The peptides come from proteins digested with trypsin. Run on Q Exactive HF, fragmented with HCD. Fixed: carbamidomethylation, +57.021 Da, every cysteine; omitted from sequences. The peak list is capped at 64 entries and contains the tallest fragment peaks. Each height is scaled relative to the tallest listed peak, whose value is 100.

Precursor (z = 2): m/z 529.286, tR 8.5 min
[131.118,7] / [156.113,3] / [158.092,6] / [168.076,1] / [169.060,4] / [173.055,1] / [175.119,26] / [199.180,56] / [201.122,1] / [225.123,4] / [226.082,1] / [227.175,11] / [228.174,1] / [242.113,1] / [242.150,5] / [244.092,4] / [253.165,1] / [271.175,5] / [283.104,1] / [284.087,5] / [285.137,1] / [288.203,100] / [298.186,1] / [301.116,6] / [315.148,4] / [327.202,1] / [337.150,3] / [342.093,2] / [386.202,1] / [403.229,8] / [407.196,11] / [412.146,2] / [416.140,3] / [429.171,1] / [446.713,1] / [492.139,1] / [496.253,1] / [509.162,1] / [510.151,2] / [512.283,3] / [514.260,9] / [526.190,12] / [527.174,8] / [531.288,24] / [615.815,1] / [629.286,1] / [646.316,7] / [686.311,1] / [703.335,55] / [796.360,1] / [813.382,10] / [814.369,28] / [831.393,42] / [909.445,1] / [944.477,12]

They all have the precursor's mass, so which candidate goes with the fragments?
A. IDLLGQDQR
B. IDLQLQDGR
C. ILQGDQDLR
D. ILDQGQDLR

Choice C (ILQGDQDLR). Matched ions (b and y): 2 for A, 2 for B, 9 for C and 7 for D.

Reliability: near certain, 99%
Ions assigned: 158.092 y1-NH3 | 173.055 GD internal | 175.119 y1 | 199.180 a2 | 227.175 b2 | 242.150 LQ internal | 244.092 DQ internal | 271.175 y2-NH3 | 288.203 y2 | 301.116 QGD internal | 315.148 y5-NH3++ | 386.202 y3-NH3 | 403.229 y3 | 407.196 y7-H2O++ | 416.140 GDQD internal | 429.171 QGDQ internal | 514.260 y4-NH3 | 531.288 y4 | 629.286 y5-NH3 | 646.316 y5 | 686.311 y6-NH3 | 703.335 y6 | 813.382 y7-H2O | 814.369 y7-NH3 | 831.393 y7 | 944.477 y8